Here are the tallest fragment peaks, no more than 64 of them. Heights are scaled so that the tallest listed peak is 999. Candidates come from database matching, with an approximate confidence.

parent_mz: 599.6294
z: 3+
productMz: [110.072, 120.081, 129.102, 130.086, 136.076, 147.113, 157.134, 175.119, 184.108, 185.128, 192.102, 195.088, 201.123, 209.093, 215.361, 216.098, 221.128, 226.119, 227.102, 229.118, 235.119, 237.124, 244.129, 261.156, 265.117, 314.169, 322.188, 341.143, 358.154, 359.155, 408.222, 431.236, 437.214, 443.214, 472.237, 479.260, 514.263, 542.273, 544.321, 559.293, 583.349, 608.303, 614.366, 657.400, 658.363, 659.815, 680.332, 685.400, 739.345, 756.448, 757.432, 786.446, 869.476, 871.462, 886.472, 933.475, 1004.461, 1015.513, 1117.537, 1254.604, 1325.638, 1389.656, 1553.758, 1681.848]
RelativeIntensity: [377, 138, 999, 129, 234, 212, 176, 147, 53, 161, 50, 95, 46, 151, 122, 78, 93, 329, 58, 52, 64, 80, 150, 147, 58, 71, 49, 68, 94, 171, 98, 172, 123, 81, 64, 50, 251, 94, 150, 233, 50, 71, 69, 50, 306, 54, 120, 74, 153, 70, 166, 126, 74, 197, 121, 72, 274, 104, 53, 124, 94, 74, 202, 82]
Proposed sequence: DKDLAHIGAHMEAFNK
Confidence: 0.99
PTMs: none | Formula: C78H121N23O24S | Precursor error: -0.7 ppm | Intensity explained: 51% | Backbone bonds with an ion: 13 of 15 | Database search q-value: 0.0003 | From protein: Aminomethyltransferase (LOC100824957, I1J202) | Measured neutral mass: 1795.866 Da | Order not shown by the fragments: G8-H10
Ions assigned: 129.102 is y1-18; 110.072 is immonium H; 226.119 is b2-18; 1004.461 is y9; 147.113 is y1; 1553.758 is y14; 359.155 is b3; 739.345 is y6; 244.129 is b2; 261.156 is y2; 120.081 is immonium F; 130.086 is y1-17; 1254.604 is y11; 437.214 is int. DLAH; 680.332 is b6; 408.222 is y3; 1325.638 is y12; 1681.848 is y15; 1389.656 is b13; 608.303 is y5; 341.143 is b3-18; 472.237 is b4; 227.102 is b2-17; 659.815 is b12^2; 1117.537 is y10; 479.260 is y4; 322.188 is int. LAH

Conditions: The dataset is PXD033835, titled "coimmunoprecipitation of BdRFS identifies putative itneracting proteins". Source species: Brachypodium distachyon. Sample details: material: leaf; health: healthy; extract: co-immunoprecipitation eluate, in-gel trypsin digest. The proteins had been digested by trypsin. MS used: Q Exactive HF. Where isotope peaks gave a fragment's charge, it was converted to its singly charged m/z.